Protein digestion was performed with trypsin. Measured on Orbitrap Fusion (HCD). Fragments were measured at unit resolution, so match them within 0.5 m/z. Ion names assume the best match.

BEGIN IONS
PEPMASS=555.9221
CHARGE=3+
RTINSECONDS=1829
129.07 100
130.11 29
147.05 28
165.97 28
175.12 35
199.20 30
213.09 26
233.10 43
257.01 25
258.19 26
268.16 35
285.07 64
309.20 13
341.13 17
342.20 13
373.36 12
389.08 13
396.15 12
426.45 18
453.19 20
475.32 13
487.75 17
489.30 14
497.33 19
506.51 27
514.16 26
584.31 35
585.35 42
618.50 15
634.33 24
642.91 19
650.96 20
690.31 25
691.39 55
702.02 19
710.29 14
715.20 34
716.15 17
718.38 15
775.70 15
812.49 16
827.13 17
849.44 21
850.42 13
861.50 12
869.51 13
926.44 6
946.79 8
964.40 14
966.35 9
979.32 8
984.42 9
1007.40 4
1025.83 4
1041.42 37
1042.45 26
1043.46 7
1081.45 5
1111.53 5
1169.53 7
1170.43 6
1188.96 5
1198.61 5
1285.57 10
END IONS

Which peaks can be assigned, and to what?
y1: 175.12
y3: 453.19
y4: 584.31
y6: 812.49
y8: 984.42
y9: 1041.42
y10: 1169.53
y10^2+: 585.35
y11^2+: 642.91
y12^2+: 691.39
b2: 285.07
b4: 497.33
y8-H2O or b9-NH3: 966.35
y9 iso1: 1042.45
y10 iso1: 1170.43

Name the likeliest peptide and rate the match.
FHPDKGGDEVMFMR
Confidence in the match: 99%

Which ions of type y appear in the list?
y1, y3, y4, y6, y8, y9, y10, y11 and y12.

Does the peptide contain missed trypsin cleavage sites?
Missed sites: 1, after K5.

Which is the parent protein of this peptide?
Translocation protein SEC63 homolog (sec63.S, Q6GQC5), residues 131 to 144 (shared; other genes: 3).